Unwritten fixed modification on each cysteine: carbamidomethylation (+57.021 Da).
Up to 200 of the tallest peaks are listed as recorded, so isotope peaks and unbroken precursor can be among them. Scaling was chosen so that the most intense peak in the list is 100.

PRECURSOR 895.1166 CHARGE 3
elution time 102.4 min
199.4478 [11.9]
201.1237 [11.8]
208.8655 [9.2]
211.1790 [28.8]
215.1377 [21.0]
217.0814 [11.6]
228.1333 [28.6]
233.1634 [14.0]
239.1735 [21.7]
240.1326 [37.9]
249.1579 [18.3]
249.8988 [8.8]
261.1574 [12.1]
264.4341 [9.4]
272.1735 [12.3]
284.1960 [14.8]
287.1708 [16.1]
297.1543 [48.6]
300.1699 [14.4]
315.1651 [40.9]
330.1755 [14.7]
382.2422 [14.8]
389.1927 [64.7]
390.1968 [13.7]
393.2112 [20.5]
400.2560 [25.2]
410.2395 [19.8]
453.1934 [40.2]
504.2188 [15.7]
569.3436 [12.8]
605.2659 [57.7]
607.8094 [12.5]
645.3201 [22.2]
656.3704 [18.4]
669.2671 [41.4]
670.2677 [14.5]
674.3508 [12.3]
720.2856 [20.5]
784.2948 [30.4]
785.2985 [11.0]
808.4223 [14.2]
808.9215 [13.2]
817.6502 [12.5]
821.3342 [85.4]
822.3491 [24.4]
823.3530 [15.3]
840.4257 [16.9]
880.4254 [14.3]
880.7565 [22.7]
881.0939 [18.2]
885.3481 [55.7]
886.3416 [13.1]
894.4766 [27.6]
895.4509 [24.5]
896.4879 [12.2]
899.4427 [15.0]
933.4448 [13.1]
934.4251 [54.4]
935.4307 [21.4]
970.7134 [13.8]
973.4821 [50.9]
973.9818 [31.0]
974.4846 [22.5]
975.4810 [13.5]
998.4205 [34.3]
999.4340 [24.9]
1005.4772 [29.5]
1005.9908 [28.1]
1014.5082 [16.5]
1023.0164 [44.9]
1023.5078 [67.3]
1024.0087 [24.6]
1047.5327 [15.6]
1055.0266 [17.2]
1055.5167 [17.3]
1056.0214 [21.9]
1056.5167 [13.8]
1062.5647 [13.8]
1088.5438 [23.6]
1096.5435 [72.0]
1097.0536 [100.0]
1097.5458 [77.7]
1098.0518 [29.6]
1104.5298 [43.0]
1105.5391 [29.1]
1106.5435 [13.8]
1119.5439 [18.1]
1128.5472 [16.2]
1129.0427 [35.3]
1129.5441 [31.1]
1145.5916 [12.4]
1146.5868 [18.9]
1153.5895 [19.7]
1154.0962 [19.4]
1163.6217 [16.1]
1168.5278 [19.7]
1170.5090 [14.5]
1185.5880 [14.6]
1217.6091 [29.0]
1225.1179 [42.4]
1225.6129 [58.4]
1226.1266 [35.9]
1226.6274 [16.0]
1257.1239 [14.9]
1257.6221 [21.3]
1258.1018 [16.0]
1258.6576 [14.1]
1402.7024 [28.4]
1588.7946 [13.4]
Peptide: GIGSLFVTNDREIIGILTDTDM[Oxidation]MR, possible, 50% / GIGSLFVTNDREIIGILTDTDMM[Oxidation]R, possible, 45%
Too few site-determining ions to place the modification firmly.
Assigned peaks (top candidate):
mz,ion
453.1934,y3
669.2671,y5
784.2948,y6
885.3481,y7
998.4205,y8
1168.5278,y10
840.4257,y14++
1005.4772,y17++
1055.0266,y18++
1128.5472,y19++
1257.1239,y22++
228.1333,b3
315.1651,b4
645.3201,b12++
389.1927,y3-CH4SO
504.2188,y4-CH4SO
605.2659,y5-CH4SO
934.4251,y8-CH4SO
1104.5298,y10-CH4SO
1217.6091,y11-CH4SO
808.4223,y14-CH4SO++
973.4821,y17-CH4SO++
1023.0164,y18-CH4SO++
1096.5435,y19-CH4SO++
1119.5439,y19-H2O++
1225.1179,y22-CH4SO++
297.1543,b4-H2O
410.2395,b5-H2O
656.3704,b7-H2O
287.1708,a4
284.1960,IIG internal
390.1968,y3-CH4SO isotope
670.2677,y5 isotope
785.2985,y6 isotope
808.9215,y14-CH4SO++ isotope
935.4307,y8-CH4SO isotope
973.9818,y17-CH4SO++ isotope
974.4846,y17-CH4SO++ 2nd isotope
1097.0536,y19-CH4SO++ isotope
1097.5458,y19-CH4SO++ 2nd isotope
1098.0518,y19-CH4SO++ 3rd isotope
1105.5391,y10-CH4SO isotope
1106.5435,y10-CH4SO 2nd isotope
1129.0427,y19++ isotope
1129.5441,y19++ 2nd isotope
1225.6129,y22-CH4SO++ isotope
1257.6221,y22++ isotope

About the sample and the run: Species: Nitrospira moscoviensis. The sample: run type: fraction series; strain: M-1; genome: NZ_CP011801.1; material: cells; medium: NOB mineral salts medium with nitrite; setting: membrane bioreactor, steady state; extract: soluble protein fraction, high pH reversed-phase fractionated; fraction: high pH fraction 7. The enzyme used for digestion was trypsin. For these measurements the instrument was Q Exactive.